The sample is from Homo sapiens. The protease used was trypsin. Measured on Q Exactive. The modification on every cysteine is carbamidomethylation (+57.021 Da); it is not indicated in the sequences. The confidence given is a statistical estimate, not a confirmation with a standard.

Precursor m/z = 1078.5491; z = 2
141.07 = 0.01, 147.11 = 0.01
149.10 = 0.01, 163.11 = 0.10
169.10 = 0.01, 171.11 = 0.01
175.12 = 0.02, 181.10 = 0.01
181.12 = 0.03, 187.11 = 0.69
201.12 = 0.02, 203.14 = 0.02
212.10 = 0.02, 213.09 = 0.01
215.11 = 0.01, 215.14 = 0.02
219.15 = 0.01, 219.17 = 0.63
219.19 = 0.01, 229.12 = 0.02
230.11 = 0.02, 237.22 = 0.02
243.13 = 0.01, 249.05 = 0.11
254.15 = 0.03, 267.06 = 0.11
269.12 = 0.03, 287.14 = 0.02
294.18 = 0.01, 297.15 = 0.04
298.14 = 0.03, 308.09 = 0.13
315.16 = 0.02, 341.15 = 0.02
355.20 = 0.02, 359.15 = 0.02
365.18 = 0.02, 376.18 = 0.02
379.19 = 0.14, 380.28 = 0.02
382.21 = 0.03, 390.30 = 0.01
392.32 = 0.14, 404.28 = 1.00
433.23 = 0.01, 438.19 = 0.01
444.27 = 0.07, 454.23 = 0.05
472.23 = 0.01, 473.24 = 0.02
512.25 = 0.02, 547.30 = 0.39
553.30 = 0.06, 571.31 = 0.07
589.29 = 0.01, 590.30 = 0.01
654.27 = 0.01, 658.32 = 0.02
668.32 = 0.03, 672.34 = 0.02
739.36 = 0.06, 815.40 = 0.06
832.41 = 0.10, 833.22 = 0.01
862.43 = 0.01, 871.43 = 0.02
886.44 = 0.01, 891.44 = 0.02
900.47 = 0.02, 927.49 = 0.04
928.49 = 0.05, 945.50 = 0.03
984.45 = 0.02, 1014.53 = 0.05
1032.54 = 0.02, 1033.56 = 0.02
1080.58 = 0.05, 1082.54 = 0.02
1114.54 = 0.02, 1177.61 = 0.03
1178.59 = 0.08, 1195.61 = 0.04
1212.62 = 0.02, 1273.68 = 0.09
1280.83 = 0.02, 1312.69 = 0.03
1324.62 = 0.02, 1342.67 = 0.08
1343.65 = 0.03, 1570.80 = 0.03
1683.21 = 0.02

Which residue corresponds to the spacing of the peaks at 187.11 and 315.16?
It works out to 128.05, which fits glutamine (Q) (residue mass 128.06).

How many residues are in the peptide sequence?
Residues: 20.

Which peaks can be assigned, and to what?
  169.10 y(2)-H2O
  187.11 y(2)
  212.10 b(3)-H2O
  230.11 b(3)
  269.12 internal GTQ-H2O
  287.14 internal GTQ
  297.15 y(3)-H2O
  298.14 y(3)-NH3
  315.16 y(3)
  341.15 b(4)-H2O
  359.15 b(4)
  376.18 internal FVE
  454.23 b(5)-H2O
  472.23 b(5)
  473.24 y(5)
  553.30 b(6)-H2O
  571.31 b(6)
  668.32 b(7)-NH3
  815.40 b(8)-NH3
  832.41 b(8)
  927.49 b(9)-H2O
  928.49 b(9)-NH3
  945.50 b(9)
  1014.53 b(10)-H2O
  1032.54 b(10)
  1177.61 b(11)-H2O
  1178.59 b(11)-NH3
  1195.61 b(11)
  1342.67 b(12)
  1570.80 b(14)

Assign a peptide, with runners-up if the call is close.
AGTELVNFLSYFVELGTQPA (confidence 0.99)